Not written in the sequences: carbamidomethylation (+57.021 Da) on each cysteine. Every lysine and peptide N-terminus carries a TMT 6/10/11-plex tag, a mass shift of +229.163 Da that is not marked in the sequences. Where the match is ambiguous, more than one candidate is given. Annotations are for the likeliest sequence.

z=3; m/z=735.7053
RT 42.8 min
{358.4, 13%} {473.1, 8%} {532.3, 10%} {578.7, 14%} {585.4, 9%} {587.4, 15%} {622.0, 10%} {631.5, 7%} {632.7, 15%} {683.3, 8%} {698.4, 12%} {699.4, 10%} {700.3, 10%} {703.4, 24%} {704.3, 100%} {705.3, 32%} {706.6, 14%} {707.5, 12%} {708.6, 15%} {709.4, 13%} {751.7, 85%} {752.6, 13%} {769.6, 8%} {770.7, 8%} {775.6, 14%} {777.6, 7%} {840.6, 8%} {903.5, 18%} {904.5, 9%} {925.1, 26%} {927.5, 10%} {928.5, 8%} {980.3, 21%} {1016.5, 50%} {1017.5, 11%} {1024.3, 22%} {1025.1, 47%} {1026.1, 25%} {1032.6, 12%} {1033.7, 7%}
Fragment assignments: 587.4 y11++; 751.7 y14++; 532.3 b3+; 704.3 b5+; 775.6 b6+; 903.5 b7+; 1032.6 b8+; 631.5 b10++; 1016.5 b18++; 585.4 y5-NH3+; 698.4 y6-NH3+; 840.6 y8-NH3+; 358.4 b1+ or y6++; 705.3 b5+ M+1; 904.5 b7+ M+1; 1033.7 b8+ M+1
Ranking:
  QSSGDAQEQTSAALEAARR [0.90]
Modified residues: only the fixed ones
Elemental formula: C85[13C]4H150N29[15N]O35
Monoisotopic mass: 2204.0984 Da
Share of listed intensity explained: 53%
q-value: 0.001
Observed mass: 2204.094 Da

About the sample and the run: Taxonomy: Pelagomonas calceolata. Recorded for this sample: strain: CCMP1756; material: cells; medium: Aquil synthetic seawater; mixed conditions: iron replete, deplete and resupply at high and low light, day and night, plus pooled reference; fraction: 10. The digest was prepared with trypsin. The instrument in this experiment was LTQ Orbitrap Velos; ions were fragmented by CID. MS2 resolution: low (0.5 m/z tolerance).